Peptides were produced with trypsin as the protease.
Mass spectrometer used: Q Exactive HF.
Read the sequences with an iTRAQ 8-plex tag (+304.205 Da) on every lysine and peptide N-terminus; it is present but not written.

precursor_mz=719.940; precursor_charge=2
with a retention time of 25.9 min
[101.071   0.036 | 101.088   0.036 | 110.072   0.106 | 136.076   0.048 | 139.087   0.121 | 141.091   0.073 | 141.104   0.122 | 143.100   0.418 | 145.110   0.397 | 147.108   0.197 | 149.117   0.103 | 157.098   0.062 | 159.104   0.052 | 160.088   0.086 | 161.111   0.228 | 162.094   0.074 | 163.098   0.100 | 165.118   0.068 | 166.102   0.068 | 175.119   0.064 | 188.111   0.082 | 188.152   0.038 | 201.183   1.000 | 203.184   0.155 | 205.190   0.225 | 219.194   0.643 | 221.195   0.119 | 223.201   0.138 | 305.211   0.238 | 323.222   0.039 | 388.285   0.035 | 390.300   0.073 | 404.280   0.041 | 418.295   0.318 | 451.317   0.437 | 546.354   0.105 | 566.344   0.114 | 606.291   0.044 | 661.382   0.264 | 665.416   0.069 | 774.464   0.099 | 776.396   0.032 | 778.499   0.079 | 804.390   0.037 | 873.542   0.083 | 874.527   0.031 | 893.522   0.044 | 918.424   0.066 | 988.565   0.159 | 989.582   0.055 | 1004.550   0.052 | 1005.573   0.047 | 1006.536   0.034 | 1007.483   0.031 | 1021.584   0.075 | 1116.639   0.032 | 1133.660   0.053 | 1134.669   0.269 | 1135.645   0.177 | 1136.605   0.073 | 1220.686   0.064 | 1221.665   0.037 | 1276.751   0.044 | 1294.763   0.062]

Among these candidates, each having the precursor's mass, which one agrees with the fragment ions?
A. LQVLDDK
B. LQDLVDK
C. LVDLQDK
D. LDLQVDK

Answer: B
b and y ions matched: 8 for A, 12 for B, 6 for C and 8 for D.

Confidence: 99%
What each peak is:
immonium Q 101.071
whole tag 305.211
a1+ 390.300
b1+ 418.295
y1+ 451.317
b2+ 546.354
y2+ 566.344
b3+ 661.382
y3+ 665.416
b4+ 774.464
y4+ 778.499
b5+ 873.542
y5+ 893.522
b6+ 988.565
y6-NH3+ 1004.550
y6+ 1021.584